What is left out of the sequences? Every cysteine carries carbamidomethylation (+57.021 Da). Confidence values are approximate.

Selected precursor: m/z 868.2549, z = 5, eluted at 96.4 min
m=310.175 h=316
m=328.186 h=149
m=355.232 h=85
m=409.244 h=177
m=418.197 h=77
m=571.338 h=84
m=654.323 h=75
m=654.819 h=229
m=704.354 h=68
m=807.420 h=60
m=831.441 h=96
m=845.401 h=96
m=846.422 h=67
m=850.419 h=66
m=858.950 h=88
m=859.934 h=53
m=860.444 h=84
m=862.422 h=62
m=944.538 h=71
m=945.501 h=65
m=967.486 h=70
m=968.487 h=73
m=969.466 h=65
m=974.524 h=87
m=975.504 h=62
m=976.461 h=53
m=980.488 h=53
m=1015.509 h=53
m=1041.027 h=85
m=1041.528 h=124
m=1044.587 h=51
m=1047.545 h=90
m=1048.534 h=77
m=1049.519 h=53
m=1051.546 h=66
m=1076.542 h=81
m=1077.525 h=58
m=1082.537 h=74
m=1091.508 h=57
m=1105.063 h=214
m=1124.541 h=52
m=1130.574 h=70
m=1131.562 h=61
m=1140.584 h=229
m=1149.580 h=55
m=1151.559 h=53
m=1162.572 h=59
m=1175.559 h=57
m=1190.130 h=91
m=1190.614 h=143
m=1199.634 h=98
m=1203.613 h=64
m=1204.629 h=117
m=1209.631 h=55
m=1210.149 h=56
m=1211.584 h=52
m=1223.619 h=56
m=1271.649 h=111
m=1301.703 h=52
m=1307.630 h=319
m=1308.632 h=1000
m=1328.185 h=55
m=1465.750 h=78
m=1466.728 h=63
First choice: IIQFASGKEPQPGETVIYVAGAFDLFHIGHVDFLQEVHK
Assignment confidence: 0.90
Modified residues: none
Molecular formula: C203H302N50O56
Precursor mass error: +1.4 ppm
Cleavages seen: 12 of 38
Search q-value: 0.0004
Observed mass: 4336.238 Da
Order not shown by the fragments: I1-Q3, F4-E9, P10-Q11, P12-V16, D24-V31, D32-K39
What each peak is:
y8 1015.509
y16^2+ 967.486
y17^2+ +F 1041.027
y18^2+ +A 1076.542
y19^2+ +G 1105.063
y20^2+ +A 1140.584
y21^2+ +V 1190.130
y22^2+ +Y 1271.649
y23^2+ +I 1328.185
b3 +IIQ 355.232
b9 974.524
b11 +PQ 1199.634
y20-18^2+ 1131.562
b14-17 1465.750
y17^2+ isotope 1041.528

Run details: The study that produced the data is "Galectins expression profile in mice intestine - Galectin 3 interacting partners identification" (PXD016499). This sample is of Mus musculus origin. Experimental condition: strain: C57BL/6; material: jejunum enterocytes. Cleavage enzyme: trypsin. Fragmentation: HCD.